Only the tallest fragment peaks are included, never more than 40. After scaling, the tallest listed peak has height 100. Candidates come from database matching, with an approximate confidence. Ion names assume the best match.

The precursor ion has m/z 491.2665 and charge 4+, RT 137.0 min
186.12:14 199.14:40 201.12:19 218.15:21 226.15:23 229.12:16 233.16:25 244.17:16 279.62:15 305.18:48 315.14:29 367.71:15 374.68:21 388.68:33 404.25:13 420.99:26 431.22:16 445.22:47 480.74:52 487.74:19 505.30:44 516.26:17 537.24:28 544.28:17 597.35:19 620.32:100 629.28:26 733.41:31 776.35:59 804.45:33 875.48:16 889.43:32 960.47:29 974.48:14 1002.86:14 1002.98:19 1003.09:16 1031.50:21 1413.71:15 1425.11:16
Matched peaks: {"218.15": "y2 +AK", "305.18": "y3 +S", "404.25": "y4 +V", "505.30": "y5 +T", "620.32": "y6 +D", "733.41": "y7 +I", "804.45": "y8 +A", "875.48": "y9 +A", "199.14": "b2 +VV", "974.48": "b9", "487.74": "b9(2+)", "544.28": "b10(2+) +L", "201.12": "y2-NH3", "629.28": "PAHHDA internal"}
Top hit: VVPAHHDAFLAAIDTVSAK
Confidence: 99%
Modified residues: none
Calculated monoisotopic mass: 1961.0371 Da
Matched intensity: 41%
Backbone bonds with an ion: 10 of 18
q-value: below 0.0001
Precursor neutral mass: 1961.037 Da
Order not fixed by the main ion series: P3-F9, A18-K19

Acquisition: The sample material stems from Chlorobaculum tepidum TLS. Sample details: material: whole cell lysate; time: 40 hours post incubation. The protein sample was treated with trypsin for digestion. Note that fragmentation was by HCD.